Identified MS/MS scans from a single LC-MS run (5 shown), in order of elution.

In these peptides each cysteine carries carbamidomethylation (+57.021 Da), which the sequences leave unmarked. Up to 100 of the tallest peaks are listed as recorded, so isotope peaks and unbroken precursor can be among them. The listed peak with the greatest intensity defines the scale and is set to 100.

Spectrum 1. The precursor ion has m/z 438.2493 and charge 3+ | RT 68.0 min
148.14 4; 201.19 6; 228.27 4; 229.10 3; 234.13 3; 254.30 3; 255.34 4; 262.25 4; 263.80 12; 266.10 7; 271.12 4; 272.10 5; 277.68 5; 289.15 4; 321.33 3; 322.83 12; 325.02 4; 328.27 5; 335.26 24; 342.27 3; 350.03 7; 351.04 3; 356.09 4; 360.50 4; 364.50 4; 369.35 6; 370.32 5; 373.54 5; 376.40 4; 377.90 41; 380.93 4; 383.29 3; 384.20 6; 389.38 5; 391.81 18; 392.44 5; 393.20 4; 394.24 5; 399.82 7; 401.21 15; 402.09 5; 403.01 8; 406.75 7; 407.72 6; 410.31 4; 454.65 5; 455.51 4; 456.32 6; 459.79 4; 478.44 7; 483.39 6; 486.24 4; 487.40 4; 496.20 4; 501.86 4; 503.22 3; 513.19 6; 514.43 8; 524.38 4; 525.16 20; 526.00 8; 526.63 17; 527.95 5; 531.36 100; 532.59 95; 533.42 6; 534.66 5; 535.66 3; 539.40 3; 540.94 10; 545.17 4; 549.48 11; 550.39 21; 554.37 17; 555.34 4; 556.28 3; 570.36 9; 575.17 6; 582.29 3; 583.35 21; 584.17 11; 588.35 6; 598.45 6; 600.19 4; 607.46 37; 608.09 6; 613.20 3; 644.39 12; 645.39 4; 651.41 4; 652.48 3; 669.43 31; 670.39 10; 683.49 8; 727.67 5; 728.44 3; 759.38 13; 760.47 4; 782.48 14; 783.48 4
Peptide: VNRLADIIRNE
Estimated confidence: 99%
Other contenders: none found
PTMs: none
Molecular formula: C55H97N19O18
Order not shown by the fragments: R3-L4, I8-R9
Labelled peaks: {"148.14": "y1 +E", "531.36": "y4 +IRN", "644.39": "y5 +I", "322.83": "y5(2+)", "759.38": "y6 +D", "550.39": "y9(2+) +RLA", "607.46": "y10(2+) +N", "483.39": "b4", "554.37": "b5 +A", "669.43": "b6 +D", "335.26": "b6(2+)", "782.48": "b7 +I", "391.81": "b7(2+)", "526.63": "b9(2+) +IR", "583.35": "b10(2+) +N", "401.21": "y3-NH3", "342.27": "a3", "402.09": "y3-NH3 M+1", "555.34": "b5 M+1", "645.39": "y5 M+1", "670.39": "b6 M+1", "760.47": "y6 M+1", "783.48": "b7 M+1"}

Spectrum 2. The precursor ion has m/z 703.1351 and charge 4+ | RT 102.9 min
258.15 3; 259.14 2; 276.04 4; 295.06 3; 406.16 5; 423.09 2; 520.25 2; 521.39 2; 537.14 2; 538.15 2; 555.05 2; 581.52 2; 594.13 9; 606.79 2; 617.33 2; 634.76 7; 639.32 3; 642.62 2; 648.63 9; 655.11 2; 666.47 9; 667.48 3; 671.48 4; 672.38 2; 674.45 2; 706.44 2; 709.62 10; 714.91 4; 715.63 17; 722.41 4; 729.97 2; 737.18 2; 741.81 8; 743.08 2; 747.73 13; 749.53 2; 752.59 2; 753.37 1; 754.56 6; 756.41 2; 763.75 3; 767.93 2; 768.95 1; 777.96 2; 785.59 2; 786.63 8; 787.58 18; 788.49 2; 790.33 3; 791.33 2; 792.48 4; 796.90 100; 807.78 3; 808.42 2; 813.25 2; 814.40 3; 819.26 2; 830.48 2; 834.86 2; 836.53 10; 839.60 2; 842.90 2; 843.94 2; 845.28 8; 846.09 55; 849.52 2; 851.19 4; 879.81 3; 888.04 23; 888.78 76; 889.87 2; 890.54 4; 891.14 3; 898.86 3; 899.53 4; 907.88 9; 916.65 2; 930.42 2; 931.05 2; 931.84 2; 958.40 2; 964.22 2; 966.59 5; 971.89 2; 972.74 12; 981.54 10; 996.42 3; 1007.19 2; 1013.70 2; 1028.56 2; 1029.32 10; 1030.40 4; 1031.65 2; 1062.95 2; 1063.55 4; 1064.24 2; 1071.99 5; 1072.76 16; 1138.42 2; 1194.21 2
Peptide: IALKKYLAEGGPDKVPVYISPFFQE
Estimated confidence: 99%
Other contenders: none found
PTMs: none
Molecular formula: C135H205N29O36
Order not shown by the fragments: I1-V15, P16-V17, S20-P21, Q24-E25
Labelled peaks: {"276.04": "y2 +QE", "423.09": "y3 +F", "792.48": "b15(2+)", "594.13": "b17(3+) +PV", "648.63": "b18(3+) +Y", "1028.56": "b19(2+) +I", "747.73": "b21(3+) +SP", "796.90": "b22(3+) +F", "258.15": "y2-H2O", "981.54": "y18-H2O(2+)"}

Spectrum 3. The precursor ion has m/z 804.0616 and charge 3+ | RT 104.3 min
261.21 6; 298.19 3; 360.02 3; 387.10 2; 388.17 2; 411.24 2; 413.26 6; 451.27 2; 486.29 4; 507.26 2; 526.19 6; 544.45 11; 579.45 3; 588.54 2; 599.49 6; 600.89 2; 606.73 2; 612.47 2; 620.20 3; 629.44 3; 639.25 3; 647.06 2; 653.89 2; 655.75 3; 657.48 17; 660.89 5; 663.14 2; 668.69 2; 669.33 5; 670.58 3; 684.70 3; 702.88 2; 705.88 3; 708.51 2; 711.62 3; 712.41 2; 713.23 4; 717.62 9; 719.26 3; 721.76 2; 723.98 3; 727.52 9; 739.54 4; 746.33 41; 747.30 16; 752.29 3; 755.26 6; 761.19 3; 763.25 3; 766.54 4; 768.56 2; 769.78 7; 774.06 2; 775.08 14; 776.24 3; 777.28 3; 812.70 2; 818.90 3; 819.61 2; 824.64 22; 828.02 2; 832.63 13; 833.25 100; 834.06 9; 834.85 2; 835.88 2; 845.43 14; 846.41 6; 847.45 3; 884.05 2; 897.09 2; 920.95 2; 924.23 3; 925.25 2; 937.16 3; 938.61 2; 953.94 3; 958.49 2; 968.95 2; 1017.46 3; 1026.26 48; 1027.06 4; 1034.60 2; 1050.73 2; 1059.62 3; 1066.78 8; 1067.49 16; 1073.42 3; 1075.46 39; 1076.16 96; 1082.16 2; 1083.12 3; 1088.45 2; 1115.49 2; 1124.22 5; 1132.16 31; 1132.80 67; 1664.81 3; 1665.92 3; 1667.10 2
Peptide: LQRGLNNCFAYDIVPSSDVIE
Estimated confidence: 90%
Other contenders: none found
PTMs: only the fixed ones
Molecular formula: C105H164N28O35S
Order not shown by the fragments: L1-Y11, P15-D18
Labelled peaks: {"261.21": "y2 +IE", "746.33": "y7", "845.43": "y8 +V", "958.49": "y9 +I", "1073.42": "y10 +D", "669.33": "b11(2+)", "1664.81": "b14 +DIV", "833.25": "b14(2+)", "1026.26": "b18(2+)", "1075.46": "b19(2+) +V", "1132.16": "b20(2+) +I", "544.45": "y5-H2O", "1067.49": "b19-NH3(2+)", "747.30": "y7 M+1", "846.41": "y8 M+1", "1665.92": "b14 M+1"}

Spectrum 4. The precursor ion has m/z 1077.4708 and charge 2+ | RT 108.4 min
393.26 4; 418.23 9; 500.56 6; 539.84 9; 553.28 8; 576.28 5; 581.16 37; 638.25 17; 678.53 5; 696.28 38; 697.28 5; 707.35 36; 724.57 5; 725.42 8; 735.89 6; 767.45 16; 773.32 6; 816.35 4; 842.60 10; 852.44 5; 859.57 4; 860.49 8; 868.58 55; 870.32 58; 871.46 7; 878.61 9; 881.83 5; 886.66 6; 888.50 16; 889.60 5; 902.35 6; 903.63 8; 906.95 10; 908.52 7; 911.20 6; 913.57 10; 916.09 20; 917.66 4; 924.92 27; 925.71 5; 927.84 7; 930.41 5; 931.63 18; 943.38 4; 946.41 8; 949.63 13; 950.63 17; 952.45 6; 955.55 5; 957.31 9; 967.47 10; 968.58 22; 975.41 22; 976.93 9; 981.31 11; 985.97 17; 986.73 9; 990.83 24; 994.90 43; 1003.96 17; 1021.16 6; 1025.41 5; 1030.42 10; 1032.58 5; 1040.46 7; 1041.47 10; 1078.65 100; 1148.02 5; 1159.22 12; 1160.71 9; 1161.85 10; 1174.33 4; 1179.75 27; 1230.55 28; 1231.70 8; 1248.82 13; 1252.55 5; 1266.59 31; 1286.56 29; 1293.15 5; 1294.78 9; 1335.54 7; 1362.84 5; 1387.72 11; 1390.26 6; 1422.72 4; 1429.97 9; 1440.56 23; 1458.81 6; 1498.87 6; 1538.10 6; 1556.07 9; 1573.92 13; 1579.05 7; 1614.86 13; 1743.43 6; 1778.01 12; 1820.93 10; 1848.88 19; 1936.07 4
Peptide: [Acetyl]-MEDYGSYSTPLTARYASAE
Estimated confidence: 98%
Other contenders: none found
PTMs: acetylation on the N-terminus
Molecular formula: C93H136N22O35S
Order not shown by the fragments: E2-D3, A18-E19
Labelled peaks: {"696.28": "y6", "767.45": "y7 +A", "868.58": "y8 +T", "981.31": "y9 +L", "539.84": "y10(2+) +P", "1179.75": "y11 +T", "1266.59": "y12 +S", "1429.97": "y13 +Y", "1573.92": "y15 +GS", "990.83": "y18(2+) +EDY", "418.23": "b3 +[Acetyl]-MED", "581.16": "b4 +Y", "638.25": "b5 +G", "725.42": "b6 +S", "888.50": "b7 +Y", "975.41": "b8 +S", "1286.56": "b11 +TPL", "1387.72": "b12 +T", "1458.81": "b13 +A", "1614.86": "b14 +R", "1778.01": "b15 +Y", "1848.88": "b16 +A", "924.92": "b16(2+)", "1936.07": "b17 +S", "968.58": "b17(2+)", "678.53": "y6-H2O", "1498.87": "y14-H2O", "917.66": "y17-H2O(2+)", "707.35": "b6-H2O", "870.32": "b7-H2O", "957.31": "b8-H2O", "553.28": "a4", "871.46": "b7-H2O M+1", "889.60": "b7 M+1"}

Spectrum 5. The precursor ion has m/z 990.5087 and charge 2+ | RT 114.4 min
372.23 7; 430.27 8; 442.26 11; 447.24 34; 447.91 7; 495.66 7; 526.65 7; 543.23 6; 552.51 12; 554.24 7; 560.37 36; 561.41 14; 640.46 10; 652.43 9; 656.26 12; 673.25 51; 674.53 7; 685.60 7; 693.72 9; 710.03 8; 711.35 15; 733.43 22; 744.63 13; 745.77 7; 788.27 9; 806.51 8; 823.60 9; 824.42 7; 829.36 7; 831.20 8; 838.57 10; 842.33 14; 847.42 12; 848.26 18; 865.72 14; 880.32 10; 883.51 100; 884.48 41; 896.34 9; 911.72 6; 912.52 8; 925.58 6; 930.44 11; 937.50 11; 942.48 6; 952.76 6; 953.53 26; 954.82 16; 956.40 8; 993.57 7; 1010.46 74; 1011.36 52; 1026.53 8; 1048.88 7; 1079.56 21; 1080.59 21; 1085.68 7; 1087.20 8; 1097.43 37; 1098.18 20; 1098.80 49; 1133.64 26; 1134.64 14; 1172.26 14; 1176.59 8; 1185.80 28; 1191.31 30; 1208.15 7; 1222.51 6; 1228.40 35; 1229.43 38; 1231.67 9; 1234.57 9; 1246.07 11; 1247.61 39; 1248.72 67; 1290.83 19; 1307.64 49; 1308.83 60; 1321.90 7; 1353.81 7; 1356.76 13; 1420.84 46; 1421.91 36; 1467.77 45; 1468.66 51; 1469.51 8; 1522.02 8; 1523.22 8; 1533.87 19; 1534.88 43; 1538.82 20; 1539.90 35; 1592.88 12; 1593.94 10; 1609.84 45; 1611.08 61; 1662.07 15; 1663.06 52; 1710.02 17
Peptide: SAIVAAGYNYSPILLQGNE
Estimated confidence: 99%
Other contenders: none found
PTMs: none
Molecular formula: C89H138N22O29
Order not shown by the fragments: S1-V4, G7-Y8, P12-I13, Q16-E19
Labelled peaks: {"447.24": "y4", "560.37": "y5 +L", "673.25": "y6 +L", "883.51": "y8 +PI", "1133.64": "y10 +YS", "1247.61": "y11 +N", "1467.77": "y13 +GY", "1538.82": "y14 +A", "1609.84": "y15 +A", "442.26": "b5", "733.43": "b8 +AGY", "847.42": "b9 +N", "1010.46": "b10 +Y", "1097.43": "b11 +S", "1307.64": "b13 +PI", "1420.84": "b14 +L", "1533.87": "b15 +L", "430.27": "y4-NH3", "543.23": "y5-NH3", "656.26": "y6-NH3", "953.53": "y9-NH3", "829.36": "b9-H2O", "993.57": "b10-NH3", "1079.56": "b11-H2O", "1080.59": "b11-NH3", "1176.59": "b12-H2O", "561.41": "y5 M+1", "884.48": "y8 M+1", "1011.36": "b10 M+1", "1134.64": "y10 M+1", "1421.91": "b14 M+1", "1468.66": "y13 M+1"}

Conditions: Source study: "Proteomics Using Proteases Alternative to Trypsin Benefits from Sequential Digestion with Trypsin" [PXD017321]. The biological material was derived from Schizosaccharomyces pombe OY26. The study compares proteases alternative to trypsin (elastase, AspN, GluC, chymotrypsin, proteinase K), alone or in sequential digestion with trypsin, for protein identification and sequence coverage in fission yeast whole cell lysates. The runs deposited here are replicate digests of one lysate with AspN or GluC. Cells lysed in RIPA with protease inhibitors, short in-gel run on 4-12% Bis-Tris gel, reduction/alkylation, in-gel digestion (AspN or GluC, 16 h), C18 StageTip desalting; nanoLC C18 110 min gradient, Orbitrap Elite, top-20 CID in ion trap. Sample details: strain: oy26; material: whole cell lysate; extract: in-gel digest with GluC. Peptides were generated by digestion with Glu-C. Instrument: LTQ Orbitrap Elite; fragmentation: CID. MS2 resolution: low (0.5 m/z tolerance).